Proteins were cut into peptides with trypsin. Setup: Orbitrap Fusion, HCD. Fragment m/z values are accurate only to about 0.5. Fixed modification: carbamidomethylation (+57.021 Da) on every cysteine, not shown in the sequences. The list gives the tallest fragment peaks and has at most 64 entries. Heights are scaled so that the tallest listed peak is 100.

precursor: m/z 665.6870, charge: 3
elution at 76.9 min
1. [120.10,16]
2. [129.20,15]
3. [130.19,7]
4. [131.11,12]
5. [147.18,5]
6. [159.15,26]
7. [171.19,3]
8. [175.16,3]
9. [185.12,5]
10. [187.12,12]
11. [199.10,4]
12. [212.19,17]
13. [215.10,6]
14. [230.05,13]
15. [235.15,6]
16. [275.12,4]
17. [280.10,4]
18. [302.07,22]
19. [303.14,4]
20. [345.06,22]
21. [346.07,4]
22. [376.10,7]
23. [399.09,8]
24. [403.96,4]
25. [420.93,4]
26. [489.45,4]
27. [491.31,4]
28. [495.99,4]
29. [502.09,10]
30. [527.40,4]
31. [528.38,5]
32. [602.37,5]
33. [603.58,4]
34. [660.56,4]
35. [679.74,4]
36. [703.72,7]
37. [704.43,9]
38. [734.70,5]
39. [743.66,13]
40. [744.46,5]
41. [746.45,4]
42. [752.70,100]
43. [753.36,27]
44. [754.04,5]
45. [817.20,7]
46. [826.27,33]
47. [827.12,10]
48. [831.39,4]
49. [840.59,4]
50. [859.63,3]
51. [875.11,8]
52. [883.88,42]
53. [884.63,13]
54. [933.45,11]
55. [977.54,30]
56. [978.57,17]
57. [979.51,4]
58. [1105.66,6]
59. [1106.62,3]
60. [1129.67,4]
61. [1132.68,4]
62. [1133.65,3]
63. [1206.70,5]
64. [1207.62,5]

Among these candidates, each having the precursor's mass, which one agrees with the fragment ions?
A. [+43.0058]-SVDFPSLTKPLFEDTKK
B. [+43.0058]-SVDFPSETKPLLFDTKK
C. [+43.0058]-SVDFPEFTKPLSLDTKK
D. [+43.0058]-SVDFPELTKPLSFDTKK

Answer: A ([+43.0058]-SVDFPSLTKPLFEDTKK). Matching b and y ions: 18 for A, 14 for B, 14 for C and 14 for D.

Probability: 85%
Matched peaks: 147.18: y_1 +K, 275.12: y_2 +K, 376.10: y_3 +T, 491.31: y_4 +D, 977.54: y_8, 489.45: y_8^2, 1105.66: y_9 +K, 1206.70: y_10 +T, 660.56: y_11^2 +L, 502.09: y_13^3 +PS, 826.27: y_14^2 +F, 883.88: y_15^2 +D, 933.45: y_16^2 +V, 131.11: b_1 +[+43.0058]-S, 230.05: b_2 +V, 345.06: b_3 +D, 753.36: b_13^2, 212.19: b_2-18, 129.20: y_1-18 or y_2-18^2, 743.66: y_13-18^2 or b_13-18^2, 120.10: immonium F, 978.57: y_8+i, 1106.62: y_9+i, 1207.62: y_10+i